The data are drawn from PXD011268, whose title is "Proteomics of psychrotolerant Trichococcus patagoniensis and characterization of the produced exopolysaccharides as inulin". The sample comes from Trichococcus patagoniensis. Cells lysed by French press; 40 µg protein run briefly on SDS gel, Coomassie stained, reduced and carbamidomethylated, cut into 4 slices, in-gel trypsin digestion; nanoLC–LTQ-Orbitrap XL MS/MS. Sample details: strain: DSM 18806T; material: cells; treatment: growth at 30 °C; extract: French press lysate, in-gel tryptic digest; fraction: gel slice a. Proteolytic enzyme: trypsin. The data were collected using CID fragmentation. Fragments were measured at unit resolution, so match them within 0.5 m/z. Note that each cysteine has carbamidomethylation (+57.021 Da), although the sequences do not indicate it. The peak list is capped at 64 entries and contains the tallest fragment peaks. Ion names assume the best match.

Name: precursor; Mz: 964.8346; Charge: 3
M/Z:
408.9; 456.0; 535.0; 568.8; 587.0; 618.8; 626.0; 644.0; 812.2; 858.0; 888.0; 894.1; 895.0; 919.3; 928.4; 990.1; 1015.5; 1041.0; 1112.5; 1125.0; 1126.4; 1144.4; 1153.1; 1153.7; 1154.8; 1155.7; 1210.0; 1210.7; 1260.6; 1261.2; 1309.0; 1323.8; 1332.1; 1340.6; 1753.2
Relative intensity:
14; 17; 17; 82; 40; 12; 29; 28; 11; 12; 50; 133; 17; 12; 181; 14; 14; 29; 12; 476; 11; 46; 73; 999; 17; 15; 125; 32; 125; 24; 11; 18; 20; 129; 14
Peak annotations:
m/z 894.1: y(25)^3
m/z 1041.0: y(19)^2
m/z 1125.0: y(21)^2
m/z 1153.7: y(22)^2
m/z 1210.0: y(23)^2
m/z 1260.6: y(24)^2
m/z 1340.6: y(25)^2
ID: IVCTIGPASESVETLVKLM(+15.99)NAGM(+15.99)NVAR 90%
Mods: oxidation on M19 and oxidation on M23
Precursor error: +9.1 ppm
Cleavages seen: 6 of 26
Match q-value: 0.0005
Protein: Pyruvate kinase (C8U37_10753, A0A2T5ILI6)
Residues: 6-32
Measured neutral mass: 2891.482 Da